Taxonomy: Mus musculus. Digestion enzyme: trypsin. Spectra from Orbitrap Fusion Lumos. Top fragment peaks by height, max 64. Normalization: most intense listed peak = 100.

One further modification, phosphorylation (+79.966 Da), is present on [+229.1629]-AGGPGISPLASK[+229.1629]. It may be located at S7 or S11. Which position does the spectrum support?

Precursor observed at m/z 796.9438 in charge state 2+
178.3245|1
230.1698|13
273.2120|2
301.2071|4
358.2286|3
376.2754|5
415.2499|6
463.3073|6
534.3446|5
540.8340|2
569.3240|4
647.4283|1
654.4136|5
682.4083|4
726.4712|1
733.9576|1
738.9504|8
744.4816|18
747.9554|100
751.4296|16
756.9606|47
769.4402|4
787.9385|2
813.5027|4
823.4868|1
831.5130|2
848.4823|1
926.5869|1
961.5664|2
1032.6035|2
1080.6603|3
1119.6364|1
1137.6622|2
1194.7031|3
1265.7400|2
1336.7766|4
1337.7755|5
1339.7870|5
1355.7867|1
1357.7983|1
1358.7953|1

Evidence: y2 at 463.3073, y3 at 534.3446 and y5 at 744.4816. Fits S7. Does not fit S11. The peptide is [+229.1629]-AGGPGIS[+79.9663]PLASK[+229.1629]; the site is S7.

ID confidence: 99%
Peaks accounted for:
whole tag 230.1698
a1 273.2120
b1 301.2071
b2 358.2286
y1 376.2754
b3 415.2499
y2 463.3073
y3 534.3446
y9-H3PO4++ 540.8340
b5 569.3240
y4 647.4283
a6 654.4136
b6 682.4083
y5-H2O 726.4712
y5 744.4816
parent-H3PO4++ 747.9554
b7-H3PO4 751.4296
parent-H2O++ 787.9385
y6-H3PO4 813.5027
b8-H3PO4 848.4823
y7-H3PO4 926.5869
b9-H3PO4 961.5664
b10-H3PO4 1032.6035
y9-H3PO4 1080.6603
b11-H3PO4 1119.6364
y11-H3PO4 1194.7031